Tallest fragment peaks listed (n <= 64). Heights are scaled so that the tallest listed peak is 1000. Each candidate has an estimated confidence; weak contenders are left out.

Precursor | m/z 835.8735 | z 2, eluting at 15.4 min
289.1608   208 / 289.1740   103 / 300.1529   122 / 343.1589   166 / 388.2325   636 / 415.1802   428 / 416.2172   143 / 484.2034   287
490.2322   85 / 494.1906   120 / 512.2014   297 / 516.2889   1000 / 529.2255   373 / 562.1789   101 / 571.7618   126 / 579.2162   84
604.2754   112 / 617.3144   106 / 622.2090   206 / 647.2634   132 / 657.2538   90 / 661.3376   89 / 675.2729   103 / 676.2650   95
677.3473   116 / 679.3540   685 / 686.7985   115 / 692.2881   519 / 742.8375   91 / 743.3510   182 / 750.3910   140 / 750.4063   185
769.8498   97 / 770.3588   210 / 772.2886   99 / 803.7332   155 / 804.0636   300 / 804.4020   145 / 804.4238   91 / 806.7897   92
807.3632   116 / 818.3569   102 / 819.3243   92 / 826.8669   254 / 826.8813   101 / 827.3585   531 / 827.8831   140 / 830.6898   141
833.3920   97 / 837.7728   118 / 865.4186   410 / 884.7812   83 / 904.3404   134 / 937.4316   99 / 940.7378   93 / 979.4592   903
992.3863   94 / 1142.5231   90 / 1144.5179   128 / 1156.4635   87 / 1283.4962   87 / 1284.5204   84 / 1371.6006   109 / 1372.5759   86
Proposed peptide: GEIDNYNDAYQVRN (99%)
Modified residues: none
Molecular formula: C70H103N21O27
Cleavages seen: 13 of 13
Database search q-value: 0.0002
Fragment matches:
289.1608,y2
300.1529,b3
343.1589,internal-IDN
388.2325,y3
415.1802,b4
490.2322,y8++
512.2014,b5-NH3
516.2889,y4
529.2255,b5
571.7618,y9++
675.2729,b6-NH3
679.3540,y5
692.2881,b6
742.8375,y12++
750.3910,y6
769.8498,b13++
807.3632,y13++
826.8669,precursor-H2O++
827.3585,precursor-NH3++
865.4186,y7
904.3404,b8-NH3
979.4592,y8
992.3863,b9
1142.5231,y9
1283.4962,b11
1371.6006,y11

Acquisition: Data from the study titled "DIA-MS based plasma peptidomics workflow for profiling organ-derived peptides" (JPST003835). Species: Mus musculus. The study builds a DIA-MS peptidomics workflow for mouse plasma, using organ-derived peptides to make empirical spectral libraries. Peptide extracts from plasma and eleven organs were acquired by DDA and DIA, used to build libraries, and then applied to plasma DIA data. Sample conditions: material: pancreas; extract: endogenous peptide extract. These are peptides measured without any protease digest. Which instrument? timsTOF HT.